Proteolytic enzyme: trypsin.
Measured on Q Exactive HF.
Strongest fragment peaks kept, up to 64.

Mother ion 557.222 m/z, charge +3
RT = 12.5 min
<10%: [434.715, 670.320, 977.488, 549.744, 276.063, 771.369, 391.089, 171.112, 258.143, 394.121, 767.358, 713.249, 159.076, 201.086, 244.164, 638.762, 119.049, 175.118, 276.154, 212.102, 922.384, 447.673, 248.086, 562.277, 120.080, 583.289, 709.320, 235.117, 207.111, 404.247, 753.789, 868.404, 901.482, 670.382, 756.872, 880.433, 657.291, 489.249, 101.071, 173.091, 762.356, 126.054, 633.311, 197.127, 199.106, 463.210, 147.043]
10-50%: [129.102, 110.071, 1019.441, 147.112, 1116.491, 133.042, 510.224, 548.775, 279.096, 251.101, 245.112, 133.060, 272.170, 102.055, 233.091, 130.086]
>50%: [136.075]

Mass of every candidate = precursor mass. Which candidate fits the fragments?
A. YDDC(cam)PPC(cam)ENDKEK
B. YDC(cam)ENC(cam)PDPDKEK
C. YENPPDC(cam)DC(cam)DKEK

Candidate A.

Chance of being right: 99%
Peak labels:
102.06	imm. E
129.10	y1-H2O
130.09	y1-NH3
133.04	imm. C(cam)
136.08	imm. Y
147.11	y1
251.10	a2
258.14	y2-H2O
276.06	internal-DC(cam)
276.15	y2
279.10	b2
391.09	internal-DDC(cam)
394.12	b3
404.25	y3
510.22	y8^2
549.74	y9-H2O^2
633.31	y5
638.76	y10^2
713.25	internal-PPC(cam)END
753.79	y12^2
762.36	y6
922.38	y7
1019.44	y8
1116.49	y9